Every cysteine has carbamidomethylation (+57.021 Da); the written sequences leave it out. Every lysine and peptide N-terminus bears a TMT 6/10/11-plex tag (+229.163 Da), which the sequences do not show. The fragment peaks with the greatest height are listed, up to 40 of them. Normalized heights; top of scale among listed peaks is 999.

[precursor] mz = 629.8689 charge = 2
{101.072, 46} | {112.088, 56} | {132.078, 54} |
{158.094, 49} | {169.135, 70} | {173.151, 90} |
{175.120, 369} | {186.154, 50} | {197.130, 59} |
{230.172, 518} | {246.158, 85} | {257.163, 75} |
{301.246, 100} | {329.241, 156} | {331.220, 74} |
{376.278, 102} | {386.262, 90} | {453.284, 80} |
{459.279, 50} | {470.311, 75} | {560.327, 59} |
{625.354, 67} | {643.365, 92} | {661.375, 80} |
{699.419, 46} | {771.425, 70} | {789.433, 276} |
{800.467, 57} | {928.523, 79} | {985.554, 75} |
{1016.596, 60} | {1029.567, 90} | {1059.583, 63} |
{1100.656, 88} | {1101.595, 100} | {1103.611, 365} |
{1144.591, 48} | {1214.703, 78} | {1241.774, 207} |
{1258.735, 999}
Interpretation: TQTTQPVVR (confident, 99%)
Theoretical neutral mass: 1257.7244 Da; Source protein: Molybdopterin adenylyltransferase (mog, Q0K885); Protein positions: 2-10; Measured neutral mass: 1257.723 Da; Stretches of unproven order: P6-V7
Annotation: 1258.735 -> prec, 230.172 -> intact tag, 175.120 -> y1, 789.433 -> b5, 643.365 -> b4-H2O, 453.284 -> y4-NH3, 661.375 -> b4, 928.523 -> y8, 257.163 -> y2-NH3, 470.311 -> y4, 985.554 -> b7, 331.220 -> b1, 771.425 -> b5-H2O, 560.327 -> b3, 800.467 -> y7, 112.088 -> imm. R-NH3, 459.279 -> b2, 158.094 -> y1-NH3, 699.419 -> y6, 101.072 -> imm. Q

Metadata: The sample was taken from Cupriavidus necator H16. Sample details: strain: H16; material: cells. Proteolytic enzyme: trypsin. Spectra were acquired on Q Exactive. Fragment peaks have been charge-reduced to 1+ wherever their charge could be determined.